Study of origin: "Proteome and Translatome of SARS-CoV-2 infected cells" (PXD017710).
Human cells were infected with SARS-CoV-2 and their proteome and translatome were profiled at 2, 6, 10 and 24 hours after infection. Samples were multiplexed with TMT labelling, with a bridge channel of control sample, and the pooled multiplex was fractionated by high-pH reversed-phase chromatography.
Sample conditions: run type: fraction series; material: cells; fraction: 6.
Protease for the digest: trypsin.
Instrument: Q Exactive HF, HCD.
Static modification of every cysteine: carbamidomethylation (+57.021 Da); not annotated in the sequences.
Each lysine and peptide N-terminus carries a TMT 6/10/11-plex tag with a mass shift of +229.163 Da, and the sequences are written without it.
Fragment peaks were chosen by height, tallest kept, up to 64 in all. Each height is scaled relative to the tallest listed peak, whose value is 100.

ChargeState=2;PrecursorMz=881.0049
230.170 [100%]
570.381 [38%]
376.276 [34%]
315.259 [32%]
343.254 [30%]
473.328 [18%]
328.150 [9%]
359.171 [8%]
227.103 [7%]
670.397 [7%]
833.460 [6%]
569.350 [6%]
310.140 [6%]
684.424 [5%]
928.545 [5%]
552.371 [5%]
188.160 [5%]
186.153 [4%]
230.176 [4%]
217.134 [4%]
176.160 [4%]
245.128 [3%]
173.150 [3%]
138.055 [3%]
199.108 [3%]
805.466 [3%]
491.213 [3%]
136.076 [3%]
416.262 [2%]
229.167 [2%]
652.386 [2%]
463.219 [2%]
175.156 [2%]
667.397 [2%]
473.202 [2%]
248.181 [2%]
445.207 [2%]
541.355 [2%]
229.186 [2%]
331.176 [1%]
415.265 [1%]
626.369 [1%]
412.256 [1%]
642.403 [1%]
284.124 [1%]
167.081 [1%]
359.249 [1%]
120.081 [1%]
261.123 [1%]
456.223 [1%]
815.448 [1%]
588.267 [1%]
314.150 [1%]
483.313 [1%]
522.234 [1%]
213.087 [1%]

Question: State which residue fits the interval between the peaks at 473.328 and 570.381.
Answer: Subtraction gives 97.053, which matches the residue mass of proline (P) (97.053).

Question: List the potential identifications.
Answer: IPETYPFNPPK (confidence 99%)

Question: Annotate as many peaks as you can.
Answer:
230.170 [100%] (whole tag)
570.381 [38%] (y3)
376.276 [34%] (y1)
315.259 [32%] (a1)
343.254 [30%] (b1)
473.328 [18%] (y2)
328.150 [9%] (int(PET))
359.171 [8%] (int(PFN))
227.103 [7%] (int(PE))
670.397 [7%] (b4)
833.460 [6%] (b5)
569.350 [6%] (b3)
310.140 [6%] (int(PET-H2O))
684.424 [5%] (y4)
928.545 [5%] (y6)
552.371 [5%] (y3-H2O)
188.160 [5%] (unassigned)
186.153 [4%] (unassigned)
230.176 [4%] (unassigned)
217.134 [4%] (int(PF-CO))
176.160 [4%] (unassigned)
245.128 [3%] (int(PF))
173.150 [3%] (unassigned)
138.055 [3%] (unassigned)
199.108 [3%] (int(PE-CO))
805.466 [3%] (a5)
491.213 [3%] (int(PETY))
136.076 [3%] (immonium Y)
416.262 [2%] (unassigned)
229.167 [2%] (unassigned)
652.386 [2%] (b4-H2O)
463.219 [2%] (unassigned)
175.156 [2%] (unassigned)
667.397 [2%] (y4-NH3)
473.202 [2%] (unassigned)
248.181 [2%] (unassigned)
445.207 [2%] (unassigned)
541.355 [2%] (a3)
229.186 [2%] (unassigned)
331.176 [1%] (unassigned)
415.265 [1%] (unassigned)
626.369 [1%] (unassigned)
412.256 [1%] (unassigned)
642.403 [1%] (a4)
284.124 [1%] (unassigned)
167.081 [1%] (unassigned)
359.249 [1%] (y1-NH3)
120.081 [1%] (immonium F)
261.123 [1%] (int(YP))
456.223 [1%] (int(PFNP))
815.448 [1%] (b5-H2O)
588.267 [1%] (int(PETYP))
314.150 [1%] (unassigned)
483.313 [1%] (unassigned)
522.234 [1%] (int(YPFN))
213.087 [1%] (unassigned)

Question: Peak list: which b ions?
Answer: b1, b3, b4 and b5.